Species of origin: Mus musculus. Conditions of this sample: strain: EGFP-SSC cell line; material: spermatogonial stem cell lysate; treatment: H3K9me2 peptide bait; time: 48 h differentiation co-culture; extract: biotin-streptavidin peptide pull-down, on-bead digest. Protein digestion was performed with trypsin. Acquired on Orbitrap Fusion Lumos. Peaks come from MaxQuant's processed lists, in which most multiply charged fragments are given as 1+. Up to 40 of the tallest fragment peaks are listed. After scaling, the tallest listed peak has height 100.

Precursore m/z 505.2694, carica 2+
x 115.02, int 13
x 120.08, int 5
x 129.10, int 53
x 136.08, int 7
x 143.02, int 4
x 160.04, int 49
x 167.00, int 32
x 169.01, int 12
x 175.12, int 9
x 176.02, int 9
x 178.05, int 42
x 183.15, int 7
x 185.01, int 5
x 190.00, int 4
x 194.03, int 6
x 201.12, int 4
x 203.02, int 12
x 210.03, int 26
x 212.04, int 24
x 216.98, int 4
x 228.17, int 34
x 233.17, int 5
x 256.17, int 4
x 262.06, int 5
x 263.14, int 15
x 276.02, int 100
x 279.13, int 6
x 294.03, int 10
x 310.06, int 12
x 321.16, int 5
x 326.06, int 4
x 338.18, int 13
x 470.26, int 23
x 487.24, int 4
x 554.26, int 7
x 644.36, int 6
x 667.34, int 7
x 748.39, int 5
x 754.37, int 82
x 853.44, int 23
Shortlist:
- [Carbamidomethyl]-VVSLSEYR (85%)
- other (15%)
Mods: carbamidomethylation on the N-terminus; Calculated monoisotopic mass: 1008.5240 Da; Explained intensity: 35%; Protein's organism: Mus musculus; Measured neutral mass: 1008.524 Da
Annotation: 129.10 (a1), 136.08 (imm. Y), 175.12 (y1), 228.17 (a2), 256.17 (b2), 321.16 (y2-NH3), 338.18 (y2), 554.26 (y4), 667.34 (y5), 754.37 (y6), 853.44 (y7)